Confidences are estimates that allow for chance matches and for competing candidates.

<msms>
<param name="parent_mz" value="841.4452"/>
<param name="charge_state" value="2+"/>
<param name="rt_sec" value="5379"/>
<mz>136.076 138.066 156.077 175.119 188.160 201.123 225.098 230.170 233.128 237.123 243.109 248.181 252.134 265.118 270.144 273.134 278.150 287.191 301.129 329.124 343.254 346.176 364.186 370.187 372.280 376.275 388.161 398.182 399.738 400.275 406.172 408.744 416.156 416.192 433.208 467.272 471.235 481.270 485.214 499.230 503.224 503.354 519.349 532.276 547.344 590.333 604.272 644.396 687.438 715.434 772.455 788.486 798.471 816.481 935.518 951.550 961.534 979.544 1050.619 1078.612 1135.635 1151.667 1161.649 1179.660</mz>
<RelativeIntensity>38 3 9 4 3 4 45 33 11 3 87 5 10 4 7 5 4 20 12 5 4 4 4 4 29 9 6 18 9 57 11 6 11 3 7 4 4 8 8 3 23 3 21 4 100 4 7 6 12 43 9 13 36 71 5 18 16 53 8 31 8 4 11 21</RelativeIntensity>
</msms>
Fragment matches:
mz,ion
243.109,y2+ +HS
406.172,y3+ +Y
503.224,y4+ +P
604.272,y5+ +T
287.191,b1+ +[TMT6plex]-G
400.275,b2+ +I
547.344,b3+ +F
644.396,b4+ +P
715.434,b5+ +A
816.481,b6+ +T
979.544,b7+ +Y
1078.612,b8+ +V
1179.660,b9+ +T
225.098,y2-H2O+
388.161,y3-H2O+
485.214,y4-H2O+
798.471,b6-H2O+
961.534,b7-H2O+
1161.649,b9-H2O+
372.280,a2+
519.349,a3+
687.438,a5+
788.486,a6+
951.550,a7+
1050.619,a8+
1151.667,a9+
201.123,internal VT
237.123,internal TY-CO
252.134,internal PAT-H2O
265.118,internal TY
270.144,internal PAT
273.134,internal YH-CO
301.129,internal YH
346.176,internal TYV-H2O
364.186,internal TYV
398.182,internal PYH
433.208,internal PATY
499.230,internal TPYH
532.276,internal PATYV
136.076,immonium Y
230.170,tag ion
Matches:
1. [TMT6plex]-GIFPATYVTPYHS, confident, 99%
Chemical formula: C78[13C]4H117N16[15N]O21
Monoisotopic mass: 1680.8714 Da
Precursor mass error: +2.6 ppm
Explained intensity: 87%
Bond coverage: 11 of 12
From protein: Growth factor receptor-bound protein 2 (drk, Q08012)
Taxon: Drosophila melanogaster
Neutral mass: 1680.876 Da
Order not fixed by the main ion series: H12-S13

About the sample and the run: Derived from Drosophila melanogaster. Conditions of this sample: run type: fraction series; strain: w1118; material: thorax (skeletal muscle), male; mixed conditions: age 1 week and 8 weeks; fraction: 9. Proteins were proteolysed with trypsin. Instrument and fragmentation method: Orbitrap Fusion, HCD.